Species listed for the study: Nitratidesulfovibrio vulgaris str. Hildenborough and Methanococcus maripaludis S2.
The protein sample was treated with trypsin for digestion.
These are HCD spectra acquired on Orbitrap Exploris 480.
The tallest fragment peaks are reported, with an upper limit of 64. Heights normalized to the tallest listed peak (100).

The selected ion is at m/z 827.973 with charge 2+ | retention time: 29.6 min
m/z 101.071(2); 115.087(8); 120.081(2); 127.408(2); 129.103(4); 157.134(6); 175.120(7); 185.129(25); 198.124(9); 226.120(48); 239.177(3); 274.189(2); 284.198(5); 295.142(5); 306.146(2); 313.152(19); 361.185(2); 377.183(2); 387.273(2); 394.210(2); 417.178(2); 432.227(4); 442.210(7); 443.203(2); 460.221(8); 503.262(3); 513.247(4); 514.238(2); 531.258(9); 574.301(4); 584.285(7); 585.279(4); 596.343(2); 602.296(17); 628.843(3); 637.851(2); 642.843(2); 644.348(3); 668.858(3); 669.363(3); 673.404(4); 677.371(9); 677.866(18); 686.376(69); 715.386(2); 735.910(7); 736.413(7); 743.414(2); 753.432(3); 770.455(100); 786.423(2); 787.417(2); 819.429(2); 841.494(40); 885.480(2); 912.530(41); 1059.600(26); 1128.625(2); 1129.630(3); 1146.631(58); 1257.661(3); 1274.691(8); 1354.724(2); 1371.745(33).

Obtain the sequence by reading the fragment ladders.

The precursor, m/z 827.973 with charge state 2+, has neutral mass 1653.931 Da.

Series: y; read from: C-terminus; start: water plus a proton (19.018):
y1 175.120: +156.102 = R
y2 274.189: +99.069 = V
y3 387.273: +113.084 = L/I
y(n) 673.404: +286.131 = an unread stretch
y(n) 770.455: +97.051 = P
y(n) 841.494: +71.039 = A
y(n) 912.530: +71.036 = A
y(n) 1059.600: +147.070 = F
y(n) 1146.631: +87.031 = S
y(n) 1274.691: +128.060 = Q
y(n) 1371.745: +97.054 = P
From the last y ion to the whole peptide (MH+): 283.19 = an unread stretch

b series | from N-terminus | start H+ (1.007):
b2 185.129: +184.122 = a gap consistent with A + L/I
b3 284.198: +99.069 = V
b(n) 596.343: +312.145 = an unread stretch
b(n) 743.414: +147.071 = F
b(n) 885.480: +142.066 = a mass that would fit A + A

From these steps alone: {184.122}VPQSFAAP{286.131}LVR. Each L may be isoleucine.

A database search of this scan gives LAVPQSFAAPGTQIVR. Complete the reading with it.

184.122 Da is LA, whose residues add up to 184.121.
286.131 Da is GTQ, whose residues add up to 286.128.
Total: 1653.920 Da calculated, 1653.931 Da from the precursor.

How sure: very high, 99%
Peak labels: y7 at 770.455, y13++ at 686.376, y11 at 1146.631, int PQ at 226.120, y9 at 912.530, y8 at 841.494, y13 at 1371.745, y10 at 1059.600, b2 at 185.129, int PQS at 313.152, y13-NH3++ at 677.866, int PQSFAA at 602.296, int PQSFA at 531.258, int PQ-CO at 198.124, y13-H2O++ at 677.371, y12 at 1274.691, int PQSF at 460.221, y14++ 13C at 736.413, y1 at 175.120, y14++ at 735.910, a2 at 157.134, int PQS-H2O at 295.142, b3 at 284.198, y6 at 673.404, y12-NH3 at 1257.661, y12-H2O++ at 628.843, y7-NH3 at 753.432, immonium F at 120.081, immonium Q at 101.071, b6 at 596.343, y2 at 274.189, int SFAA at 377.183, y11-H2O at 1128.625, int SFA at 306.146, b9 at 885.480, y12++ at 637.851, y13-NH3 at 1354.724, y3 at 387.273, b7 at 743.414